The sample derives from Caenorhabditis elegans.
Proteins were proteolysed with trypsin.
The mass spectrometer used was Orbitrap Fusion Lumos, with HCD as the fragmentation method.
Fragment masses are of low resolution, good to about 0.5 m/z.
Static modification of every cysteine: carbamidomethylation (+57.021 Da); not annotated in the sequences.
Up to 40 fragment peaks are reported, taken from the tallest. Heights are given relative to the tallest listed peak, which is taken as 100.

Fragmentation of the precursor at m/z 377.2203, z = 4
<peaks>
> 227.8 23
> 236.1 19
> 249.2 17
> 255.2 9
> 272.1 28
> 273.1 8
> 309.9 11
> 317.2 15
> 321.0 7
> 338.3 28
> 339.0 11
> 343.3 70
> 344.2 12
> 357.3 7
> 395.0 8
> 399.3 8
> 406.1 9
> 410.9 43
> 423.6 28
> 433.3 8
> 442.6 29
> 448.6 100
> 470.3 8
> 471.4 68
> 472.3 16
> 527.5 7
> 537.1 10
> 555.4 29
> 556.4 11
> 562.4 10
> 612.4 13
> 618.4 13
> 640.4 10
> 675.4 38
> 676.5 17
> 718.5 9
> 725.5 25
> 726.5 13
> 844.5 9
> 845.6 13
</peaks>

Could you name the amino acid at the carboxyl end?
R = arginine.

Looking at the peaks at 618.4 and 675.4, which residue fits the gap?
The gap equals 57.0 and corresponds to glycine (G), which has a residue mass of 57.0.

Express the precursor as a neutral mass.
Mass (neutral) 1504.852 Da, computed as (m/z − 1.00728) × 4.

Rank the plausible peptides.
YIREVGLGFKAPR
Chance of being right: 99%

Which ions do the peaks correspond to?
249.2 = a(2), 255.2 = y(2)-NH3, 272.1 = y(2), 309.9 = y(5)²⁺, 338.3 = y(6)²⁺, 343.3 = y(3), 395.0 = y(7)²⁺, 410.9 = y(11)³⁺, 423.6 = y(8)²⁺, 433.3 = b(3), 448.6 = y(12)³⁺, 471.4 = y(4), 472.3 = y(4) isotope, 562.4 = b(4), 618.4 = y(5), 675.4 = y(6), 676.5 = y(6) isotope, 718.5 = b(6), 845.6 = y(8)

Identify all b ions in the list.
b3, b4 and b6.

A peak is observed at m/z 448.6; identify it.
The ion y(12)³⁺ accounts for m/z 448.6: the last 12 residues (IREVGLGFKAPR), charge 3+.